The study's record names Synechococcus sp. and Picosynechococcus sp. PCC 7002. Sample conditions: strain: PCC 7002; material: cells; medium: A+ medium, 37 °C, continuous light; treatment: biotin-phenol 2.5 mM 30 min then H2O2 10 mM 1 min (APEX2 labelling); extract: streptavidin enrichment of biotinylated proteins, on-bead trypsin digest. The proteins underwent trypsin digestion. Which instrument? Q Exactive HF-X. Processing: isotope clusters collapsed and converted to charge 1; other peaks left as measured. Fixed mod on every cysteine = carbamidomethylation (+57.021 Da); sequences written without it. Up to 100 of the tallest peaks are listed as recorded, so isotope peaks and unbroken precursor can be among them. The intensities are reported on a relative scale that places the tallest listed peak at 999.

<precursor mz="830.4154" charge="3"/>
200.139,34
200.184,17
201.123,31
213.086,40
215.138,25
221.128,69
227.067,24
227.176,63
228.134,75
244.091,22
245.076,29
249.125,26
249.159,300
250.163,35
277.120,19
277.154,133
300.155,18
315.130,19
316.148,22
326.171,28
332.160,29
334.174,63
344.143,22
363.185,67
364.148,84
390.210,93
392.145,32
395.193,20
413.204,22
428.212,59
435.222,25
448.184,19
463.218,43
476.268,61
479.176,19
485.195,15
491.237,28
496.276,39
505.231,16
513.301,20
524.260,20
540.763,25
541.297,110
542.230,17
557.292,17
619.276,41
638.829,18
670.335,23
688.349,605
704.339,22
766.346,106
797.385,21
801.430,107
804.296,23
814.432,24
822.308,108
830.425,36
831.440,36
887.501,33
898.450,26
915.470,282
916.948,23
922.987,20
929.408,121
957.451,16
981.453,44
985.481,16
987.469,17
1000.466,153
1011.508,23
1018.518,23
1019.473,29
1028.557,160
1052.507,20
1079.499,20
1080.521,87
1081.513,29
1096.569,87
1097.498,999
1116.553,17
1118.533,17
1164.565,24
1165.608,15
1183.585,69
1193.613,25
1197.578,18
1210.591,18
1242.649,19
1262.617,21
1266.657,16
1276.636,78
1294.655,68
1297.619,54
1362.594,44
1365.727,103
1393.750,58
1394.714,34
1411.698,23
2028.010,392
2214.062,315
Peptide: IIENAP[+15.9949]YDSVEDVLNIPDLSEK - likely
What each peak is:
688.349 → y6
2214.062 → b20
915.470 → y8
1028.557 → y9
541.297 → b5
801.430 → y7
363.185 → y3
227.176 → b2
476.268 → y4
428.212 → int(IENA)
1362.594 → b12
392.145 → int(P[+15.9949]YD)
1019.473 → b9
326.171 → int(IPD)
898.450 → y8-NH3
670.335 → y6-H2O
316.148 → int(SVE)
413.204 → int(PDLS)
344.143 → int(VED)
513.301 → a5
524.260 → b5-NH3
1242.649 → y11
315.130 → int(ENA)
479.176 → int(P[+15.9949]YDS)
1118.533 → b10